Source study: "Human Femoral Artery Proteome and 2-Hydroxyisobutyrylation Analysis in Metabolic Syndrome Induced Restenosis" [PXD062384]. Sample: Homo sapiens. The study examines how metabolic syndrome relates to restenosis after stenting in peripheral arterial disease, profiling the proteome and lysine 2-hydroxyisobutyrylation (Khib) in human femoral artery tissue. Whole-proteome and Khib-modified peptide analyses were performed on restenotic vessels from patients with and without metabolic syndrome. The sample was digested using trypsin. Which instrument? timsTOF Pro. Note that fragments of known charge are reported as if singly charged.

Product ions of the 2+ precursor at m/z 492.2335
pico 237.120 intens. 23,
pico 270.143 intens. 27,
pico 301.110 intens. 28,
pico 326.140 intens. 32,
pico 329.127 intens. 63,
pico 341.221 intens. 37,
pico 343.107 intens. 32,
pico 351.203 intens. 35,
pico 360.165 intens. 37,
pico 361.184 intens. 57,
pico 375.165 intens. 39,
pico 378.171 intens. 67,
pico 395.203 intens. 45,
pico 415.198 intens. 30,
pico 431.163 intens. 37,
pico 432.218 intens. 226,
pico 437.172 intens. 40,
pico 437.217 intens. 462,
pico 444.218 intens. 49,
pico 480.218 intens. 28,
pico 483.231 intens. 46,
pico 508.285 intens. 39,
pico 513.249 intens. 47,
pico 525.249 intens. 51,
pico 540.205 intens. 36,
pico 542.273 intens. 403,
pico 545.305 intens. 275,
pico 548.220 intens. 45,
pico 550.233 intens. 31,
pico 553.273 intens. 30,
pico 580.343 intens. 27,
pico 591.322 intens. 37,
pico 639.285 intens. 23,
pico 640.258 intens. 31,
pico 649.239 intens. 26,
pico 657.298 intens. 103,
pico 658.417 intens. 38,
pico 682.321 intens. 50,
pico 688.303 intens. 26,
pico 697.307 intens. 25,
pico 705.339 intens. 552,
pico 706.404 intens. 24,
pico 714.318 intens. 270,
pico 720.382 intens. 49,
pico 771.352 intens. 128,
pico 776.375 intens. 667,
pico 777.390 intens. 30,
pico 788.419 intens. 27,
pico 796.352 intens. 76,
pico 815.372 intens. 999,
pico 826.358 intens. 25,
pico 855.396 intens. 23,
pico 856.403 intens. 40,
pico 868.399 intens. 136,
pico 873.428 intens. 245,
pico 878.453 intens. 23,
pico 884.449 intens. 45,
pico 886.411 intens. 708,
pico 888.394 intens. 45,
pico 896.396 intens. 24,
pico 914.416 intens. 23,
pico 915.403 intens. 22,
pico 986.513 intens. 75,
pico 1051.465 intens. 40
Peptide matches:
1. PATGDFGYR, probability 99%
PTMs: none | Calculated monoisotopic mass: 982.4508 Da | Matched intensity: 41% | Backbone bonds with an ion: 6 of 8 | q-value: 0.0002 | Neutral mass: 982.452 Da | Residues whose order the peaks leave open: G7-R9
Ions assigned: b3 270.143 | y3-NH3 378.171 | y3 395.203 | parent-H2O^2+ 483.231 | y4-NH3 525.249 | y4 542.273 | y5-H2O 639.285 | y5 657.298 | y6 714.318 | y7 815.372 | y8-H2O 868.399 | y8 886.411